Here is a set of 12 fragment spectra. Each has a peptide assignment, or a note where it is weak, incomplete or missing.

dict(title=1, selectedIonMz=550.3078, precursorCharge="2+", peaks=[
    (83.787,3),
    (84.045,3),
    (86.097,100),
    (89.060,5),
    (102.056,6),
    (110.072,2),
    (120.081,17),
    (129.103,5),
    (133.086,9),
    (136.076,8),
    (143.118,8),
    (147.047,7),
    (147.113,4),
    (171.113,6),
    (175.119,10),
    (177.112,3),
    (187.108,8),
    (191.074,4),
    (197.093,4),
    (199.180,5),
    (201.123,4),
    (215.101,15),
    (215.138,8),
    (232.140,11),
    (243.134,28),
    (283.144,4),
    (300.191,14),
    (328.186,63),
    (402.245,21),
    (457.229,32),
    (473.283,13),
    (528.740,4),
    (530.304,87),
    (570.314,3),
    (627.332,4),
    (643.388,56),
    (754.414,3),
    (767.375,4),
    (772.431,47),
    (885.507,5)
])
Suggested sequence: (+27.99)-SVLELGAGIGR
How sure: very likely, 85%
Formula: C47H82N14O16; Order taken from the database: S1-V2, G8-I9
Identified fragments:
y1 175.119
y2 232.140
y4 402.245
y5 473.283
y6 530.304
y7 643.388
y8 772.431
y9 885.507
b2 215.101
b3 328.186
b4 457.229
b5 570.314
b6 627.332
y8-H2O 754.414
b2-H2O 197.093
a2 187.108
a3 300.191
LG-CO internal 143.118
LG internal 171.113
LE-CO internal 215.138
LE internal 243.134
E-H2O immonium 84.045
L/I immonium 86.097
E immonium 102.056

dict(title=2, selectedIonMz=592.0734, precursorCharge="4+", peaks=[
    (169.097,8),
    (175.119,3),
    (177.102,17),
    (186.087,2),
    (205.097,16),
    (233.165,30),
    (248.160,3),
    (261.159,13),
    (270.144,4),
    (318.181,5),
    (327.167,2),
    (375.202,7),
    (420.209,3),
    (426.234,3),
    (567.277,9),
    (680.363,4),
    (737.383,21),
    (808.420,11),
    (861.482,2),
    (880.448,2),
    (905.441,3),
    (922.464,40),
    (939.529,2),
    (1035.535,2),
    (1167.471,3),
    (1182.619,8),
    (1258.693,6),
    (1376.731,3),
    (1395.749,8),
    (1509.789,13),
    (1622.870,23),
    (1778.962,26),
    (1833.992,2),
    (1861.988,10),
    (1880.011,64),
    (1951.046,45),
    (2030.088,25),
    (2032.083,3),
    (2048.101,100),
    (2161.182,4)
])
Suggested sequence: GFLPATGVLNHYRPVAVS(+27.99)PSVR
How sure: toss-up, 45%
Alternatives: GFLPATGVLNHYRPVAVSPS(+27.99)VR - toss-up, 40%
Too few site-determining ions to place the modification firmly.
Identified fragments (best match):
y1 175.119
y9 939.529
y11 1258.693
y12 1395.749
y13 1509.789
y15++ 861.482
y16 1778.962
y17 1880.011
y18 1951.046
y19 2048.101
y20 2161.182
b2 205.097
b3 318.181
b15 1622.870
y17-H2O 1861.988
y19-H2O 2030.088
a2 177.102
PA internal 169.097
FL-CO internal 233.165
FL internal 261.159
PAT internal 270.144
PATG internal 327.167
PATGV internal 426.234

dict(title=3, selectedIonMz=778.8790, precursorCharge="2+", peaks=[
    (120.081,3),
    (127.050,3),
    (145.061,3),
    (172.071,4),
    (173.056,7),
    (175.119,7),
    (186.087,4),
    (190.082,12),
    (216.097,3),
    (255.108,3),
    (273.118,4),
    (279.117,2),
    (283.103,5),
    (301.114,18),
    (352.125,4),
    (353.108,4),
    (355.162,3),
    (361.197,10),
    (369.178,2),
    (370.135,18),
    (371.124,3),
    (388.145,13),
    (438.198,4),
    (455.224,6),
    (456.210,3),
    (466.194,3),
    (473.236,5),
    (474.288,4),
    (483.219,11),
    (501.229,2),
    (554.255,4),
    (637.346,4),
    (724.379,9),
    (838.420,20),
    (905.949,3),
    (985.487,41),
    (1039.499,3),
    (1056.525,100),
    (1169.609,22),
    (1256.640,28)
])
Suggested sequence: N(+0.98)GQSIAFNSYIWR
How sure: near certain, 98%
Formula: C71H101N19O21; Order taken from the database: N1-G2, Y10-I11
Identified fragments:
y1 175.119
y2 361.197
y4 637.346
y5 724.379
y6 838.420
y7 985.487
y8 1056.525
y9 1169.609
y10 1256.640
b2 173.056
b3 301.114
b4 388.145
b5 501.229
y8-NH3 1039.499
b3-H2O 283.103
b4-H2O 370.135
b5-H2O 483.219
b6-H2O 554.255
a2 145.061
a3 273.118
a5 473.236
GQ internal 186.087
QS internal 216.097
F immonium 120.081

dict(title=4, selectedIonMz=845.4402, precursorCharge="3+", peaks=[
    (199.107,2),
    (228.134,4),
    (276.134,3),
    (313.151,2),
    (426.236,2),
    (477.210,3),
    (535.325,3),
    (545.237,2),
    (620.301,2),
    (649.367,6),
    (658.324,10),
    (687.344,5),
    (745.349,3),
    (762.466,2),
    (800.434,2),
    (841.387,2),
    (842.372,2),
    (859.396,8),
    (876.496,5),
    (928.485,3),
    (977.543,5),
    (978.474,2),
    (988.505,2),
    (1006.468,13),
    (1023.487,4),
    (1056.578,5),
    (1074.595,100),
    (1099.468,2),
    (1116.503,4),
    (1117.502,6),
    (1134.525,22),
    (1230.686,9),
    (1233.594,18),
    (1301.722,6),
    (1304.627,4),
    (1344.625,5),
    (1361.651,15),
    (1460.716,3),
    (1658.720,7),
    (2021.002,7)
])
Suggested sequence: (+27.99)-LKDC(+57.02)LSNFQVAGVPTNINFLQK
How sure: very likely, 85%
Formula: C113H180N30O34S; Order taken from the database: L1-C4, N16-I17, F19-K22
Identified fragments:
y4 535.325
y5 649.367
y7 876.496
y8 977.543
y9 1074.595
y11 1230.686
y12 1301.722
b4 545.237
b5 658.324
b6 745.349
b7 859.396
b8 1006.468
b9 1134.525
b10 1233.594
b11 1304.627
b12 1361.651
b13 1460.716
y9-H2O 1056.578
b7-H2O 841.387
b7-NH3 842.372
b9-NH3 1117.502
b12-NH3 1344.625
a8 978.474
PT internal 199.107
QV internal 228.134
FQ internal 276.134
PTN internal 313.151
PTNI internal 426.236
SNFQ internal 477.210
PTNINF internal 687.344

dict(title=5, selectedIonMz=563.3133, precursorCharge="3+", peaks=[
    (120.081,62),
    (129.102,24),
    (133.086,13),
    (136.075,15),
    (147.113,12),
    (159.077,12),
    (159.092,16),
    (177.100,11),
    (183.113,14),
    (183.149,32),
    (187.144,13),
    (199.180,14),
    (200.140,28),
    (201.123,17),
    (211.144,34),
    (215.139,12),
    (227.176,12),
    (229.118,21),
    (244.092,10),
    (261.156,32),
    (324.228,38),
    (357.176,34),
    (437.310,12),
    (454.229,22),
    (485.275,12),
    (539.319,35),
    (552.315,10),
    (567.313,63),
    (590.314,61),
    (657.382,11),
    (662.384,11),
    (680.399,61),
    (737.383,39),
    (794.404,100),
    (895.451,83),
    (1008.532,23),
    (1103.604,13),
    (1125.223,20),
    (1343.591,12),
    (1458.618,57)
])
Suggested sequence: LDQPIILTGFST(+27.99)LNK
How sure: toss-up, 50%
Alternatives: LDQPIILTGFS(+27.99)TLNK - toss-up, 40%
Too few site-determining ions to place the modification firmly.
Identified fragments (best match):
y1 147.113
y2 261.156
y5 590.314
y6 737.383
y7 794.404
y8 895.451
y9 1008.532
b2 229.118
b3 357.176
b4 454.229
b5 567.313
b6 680.399
y1-H2O 129.102
y4-H2O 485.275
y10-H2O 1103.604
y12-H2O++ 657.382
b6-H2O 662.384
a2 201.123
a5 539.319
TG internal 159.077
PI-CO internal 183.149
LT-CO internal 187.144
II-CO internal 199.180
PI internal 211.144
LT internal 215.139
II internal 227.176
DQ internal 244.092
PII internal 324.228
PIIL internal 437.310
F immonium 120.081

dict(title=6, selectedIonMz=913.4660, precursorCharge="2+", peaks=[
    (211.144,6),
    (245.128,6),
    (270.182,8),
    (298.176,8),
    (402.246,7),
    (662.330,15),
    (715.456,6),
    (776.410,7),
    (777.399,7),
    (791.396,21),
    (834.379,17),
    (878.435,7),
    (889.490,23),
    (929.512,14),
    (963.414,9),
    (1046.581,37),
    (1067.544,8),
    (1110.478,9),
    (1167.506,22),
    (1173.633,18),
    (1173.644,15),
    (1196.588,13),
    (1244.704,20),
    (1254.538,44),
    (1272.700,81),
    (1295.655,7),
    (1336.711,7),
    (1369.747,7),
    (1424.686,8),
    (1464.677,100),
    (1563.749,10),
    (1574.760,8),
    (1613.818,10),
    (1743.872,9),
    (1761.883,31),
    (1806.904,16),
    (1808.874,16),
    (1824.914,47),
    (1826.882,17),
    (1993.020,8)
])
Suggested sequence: GIVMEVEYLPISSMEK with an M+1 precursor
How sure: very likely, 90%
Formula: C81H133N17O26S2; Protein: Mediator of RNA polymerase II transcription subunit 20a (MED20A, Q6NPF4); Taxon: Arabidopsis thaliana; Order taken from the database: G1-V3, Y8-L9, P10-K16
Identified fragments:
y7 791.396
y9 1067.544
y10 1196.588
y11 1295.655
y12 1424.686
b3 270.182
p 1824.914

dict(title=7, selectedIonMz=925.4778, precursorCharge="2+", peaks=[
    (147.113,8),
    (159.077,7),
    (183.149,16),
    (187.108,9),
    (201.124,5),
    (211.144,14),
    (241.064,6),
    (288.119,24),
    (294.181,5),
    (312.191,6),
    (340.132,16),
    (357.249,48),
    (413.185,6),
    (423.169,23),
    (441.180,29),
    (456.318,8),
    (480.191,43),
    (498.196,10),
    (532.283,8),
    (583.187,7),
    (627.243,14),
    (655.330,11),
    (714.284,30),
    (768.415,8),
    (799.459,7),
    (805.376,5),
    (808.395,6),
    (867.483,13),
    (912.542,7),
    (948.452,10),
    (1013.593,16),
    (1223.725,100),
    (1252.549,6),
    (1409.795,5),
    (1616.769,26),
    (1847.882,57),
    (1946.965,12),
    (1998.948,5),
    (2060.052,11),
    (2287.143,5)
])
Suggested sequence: C(+39.99)PVTGEPLTIDDIVPIK
How sure: likely, 75%
Identified fragments:
y1 147.113
y3 357.249
y4 456.318
y7 799.459
y8 912.542
y9 1013.593
y11 1223.725
y13 1409.795
b2 241.064
b3 340.132
b4 441.180
b5 498.196
b6 627.243
b4-H2O 423.169
b5-H2O 480.191
a4 413.185
TG internal 159.077
PL-CO internal 183.149
VT internal 201.124
PL internal 211.144
TGE internal 288.119
PLT-H2O internal 294.181
PLT internal 312.191
PLTIDD internal 655.330

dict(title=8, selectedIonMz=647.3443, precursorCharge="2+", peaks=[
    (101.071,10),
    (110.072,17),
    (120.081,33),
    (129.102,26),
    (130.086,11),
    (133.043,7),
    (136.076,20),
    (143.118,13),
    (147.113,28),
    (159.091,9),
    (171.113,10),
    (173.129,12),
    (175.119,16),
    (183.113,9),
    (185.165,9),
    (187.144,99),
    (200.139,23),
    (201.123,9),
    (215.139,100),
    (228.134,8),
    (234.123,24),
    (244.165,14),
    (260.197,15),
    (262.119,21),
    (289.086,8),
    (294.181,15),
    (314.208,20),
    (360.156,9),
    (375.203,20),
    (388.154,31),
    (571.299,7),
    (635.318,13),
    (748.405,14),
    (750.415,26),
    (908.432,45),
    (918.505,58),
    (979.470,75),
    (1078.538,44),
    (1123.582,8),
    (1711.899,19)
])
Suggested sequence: TLVAC(+57.02)INC(+57.02)LTK with an M+1 precursor
How sure: near certain, 98%
Formula: C54H97N15O17S2; Order taken from the database: T1-L2, N7-T10
Identified fragments:
y1 147.113
y5 635.318
y6 748.405
y7 908.432
y8 979.470
y9 1078.538
b2 215.139
b3 314.208
y1-H2O 129.102
y1-NH3 130.086
a2 187.144
VA-CO internal 143.118
VA internal 171.113
IN-CO internal 200.139
IN internal 228.134
C(cam) immonium 133.043

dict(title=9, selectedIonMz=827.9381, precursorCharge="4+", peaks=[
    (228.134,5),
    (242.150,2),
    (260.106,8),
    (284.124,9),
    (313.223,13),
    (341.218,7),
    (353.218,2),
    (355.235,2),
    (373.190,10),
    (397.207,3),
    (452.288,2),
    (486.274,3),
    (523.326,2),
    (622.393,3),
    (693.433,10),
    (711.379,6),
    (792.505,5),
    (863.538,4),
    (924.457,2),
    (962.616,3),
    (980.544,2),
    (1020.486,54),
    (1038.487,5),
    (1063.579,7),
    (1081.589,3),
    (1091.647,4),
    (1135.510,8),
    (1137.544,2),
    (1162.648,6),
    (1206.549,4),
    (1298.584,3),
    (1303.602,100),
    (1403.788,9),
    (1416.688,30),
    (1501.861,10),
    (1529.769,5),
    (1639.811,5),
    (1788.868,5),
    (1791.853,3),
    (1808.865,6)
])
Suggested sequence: LGGIPVGVVAVETQTVMQIIPADPGQLD(-18.01)SHER
How sure: long shot, 30%
Identified fragments:
y9 1020.486
y10 1135.510
y11 1206.549
y12 1303.602
y13 1416.688
y14 1529.769
y16 1788.868
b3 228.134
b4 341.218
b8 693.433
b9 792.505
b10 863.538
b12 1091.647
y15-H2O 1639.811
b15-H2O 1403.788
a4 313.223
QI internal 242.150
MQ internal 260.106
PAD internal 284.124
PVGV internal 353.218
QII internal 355.235
MQI internal 373.190
IPAD internal 397.207
QIIP internal 452.288
MQII internal 486.274
PVGVVA internal 523.326

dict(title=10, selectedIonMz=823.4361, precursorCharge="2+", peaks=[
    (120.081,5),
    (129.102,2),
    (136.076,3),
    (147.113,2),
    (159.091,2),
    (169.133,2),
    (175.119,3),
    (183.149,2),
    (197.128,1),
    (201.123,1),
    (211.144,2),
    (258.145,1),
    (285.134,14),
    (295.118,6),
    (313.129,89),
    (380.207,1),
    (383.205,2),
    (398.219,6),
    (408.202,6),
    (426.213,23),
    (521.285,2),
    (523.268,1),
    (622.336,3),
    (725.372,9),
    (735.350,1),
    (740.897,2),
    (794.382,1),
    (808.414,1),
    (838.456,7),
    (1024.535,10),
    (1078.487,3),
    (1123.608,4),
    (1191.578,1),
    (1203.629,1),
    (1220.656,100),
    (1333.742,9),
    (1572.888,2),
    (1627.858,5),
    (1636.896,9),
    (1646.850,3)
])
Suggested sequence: (+27.99)-FHLPVWLGFGAAFR
How sure: likely, 80%
Identified fragments:
y1 175.119
y5 521.285
y7 725.372
y8 838.456
y9 1024.535
y10 1123.608
y11 1220.656
y12 1333.742
b2 313.129
b3 426.213
b4 523.268
b5 622.336
b6 808.414
y11-NH3 1203.629
b2-H2O 295.118
b3-H2O 408.202
a2 285.134
a3 398.219
PV-CO internal 169.133
LP-CO internal 183.149
PV internal 197.128
LP internal 211.144
PVW internal 383.205
F immonium 120.081
W immonium 159.091

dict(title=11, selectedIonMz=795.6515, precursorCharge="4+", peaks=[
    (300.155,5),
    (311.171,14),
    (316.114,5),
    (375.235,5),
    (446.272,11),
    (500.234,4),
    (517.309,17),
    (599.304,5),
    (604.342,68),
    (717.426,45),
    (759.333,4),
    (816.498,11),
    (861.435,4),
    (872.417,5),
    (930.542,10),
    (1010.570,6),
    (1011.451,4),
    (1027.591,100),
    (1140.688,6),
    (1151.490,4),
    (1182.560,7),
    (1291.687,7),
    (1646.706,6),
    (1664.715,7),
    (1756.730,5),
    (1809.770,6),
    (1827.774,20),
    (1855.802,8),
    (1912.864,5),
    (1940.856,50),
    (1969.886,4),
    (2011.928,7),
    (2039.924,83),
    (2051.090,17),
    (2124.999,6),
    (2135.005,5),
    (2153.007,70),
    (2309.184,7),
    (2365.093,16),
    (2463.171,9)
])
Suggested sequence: LADEAVC(+57.02)IGEAPSNQSYLVIPNVLSAAISR with a sodium ion in place of a proton (+21.982 Da); the site is not settled
How sure: very likely, 90%
Identified fragments:
y3 375.235
y4 446.272
y5 517.309
y6 604.342
y7 717.426
y8 816.498
y9 930.542
y10 1027.591
y11 1140.688
b3 300.155
b5 500.234
b6 599.304
b7 759.333
b8 872.417
b11 1151.490
b16 1664.715
b17 1827.774
b18 1940.856
b19 2039.924
b20 2153.007
b23 2463.171
y10-NH3 1010.570
b16-H2O 1646.706
b17-H2O 1809.770
b20-H2O 2135.005
a18 1912.864
a19 2011.928
PNV internal 311.171
ADE internal 316.114

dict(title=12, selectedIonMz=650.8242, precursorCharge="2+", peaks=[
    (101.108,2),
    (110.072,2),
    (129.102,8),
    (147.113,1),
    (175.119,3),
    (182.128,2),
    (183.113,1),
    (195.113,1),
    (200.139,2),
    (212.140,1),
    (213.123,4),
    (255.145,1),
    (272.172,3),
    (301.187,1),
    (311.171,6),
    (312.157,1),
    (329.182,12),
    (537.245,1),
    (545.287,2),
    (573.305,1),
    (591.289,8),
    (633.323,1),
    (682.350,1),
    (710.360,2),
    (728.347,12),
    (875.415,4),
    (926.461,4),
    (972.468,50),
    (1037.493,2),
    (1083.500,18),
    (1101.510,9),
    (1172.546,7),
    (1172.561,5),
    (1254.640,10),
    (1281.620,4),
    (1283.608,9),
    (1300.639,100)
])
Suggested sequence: KAEPFHGS(+27.99)FPR
How sure: very likely, 85%
Formula: C60H85N17O16; Order taken from the database: G7-F9
Identified fragments:
y1 175.119
y2 272.172
y5 591.289
y6 728.347
y7 875.415
y8 972.468
y9 1101.510
y10 1172.546
b2 200.139
b3 329.182
b5 573.305
b6 710.360
y2-NH3 255.145
y9-H2O 1083.500
b2-H2O 182.128
b2-NH3 183.113
b3-H2O 311.171
b3-NH3 312.157
a1 101.108
a3 301.187
p 1300.639
H immonium 110.072

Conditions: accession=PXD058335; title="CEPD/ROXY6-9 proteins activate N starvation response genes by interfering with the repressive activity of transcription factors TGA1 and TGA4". The sample was taken from Arabidopsis thaliana. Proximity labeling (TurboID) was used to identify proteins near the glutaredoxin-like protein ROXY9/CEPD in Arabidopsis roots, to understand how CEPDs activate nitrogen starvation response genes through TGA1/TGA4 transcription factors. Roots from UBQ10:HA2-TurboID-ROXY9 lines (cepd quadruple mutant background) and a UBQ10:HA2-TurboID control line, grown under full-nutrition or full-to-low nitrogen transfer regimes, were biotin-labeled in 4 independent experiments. Digested with trypsin. The measurements were made on Q Exactive HF. Fragments with a clear isotope pattern were recalculated as singly charged ions.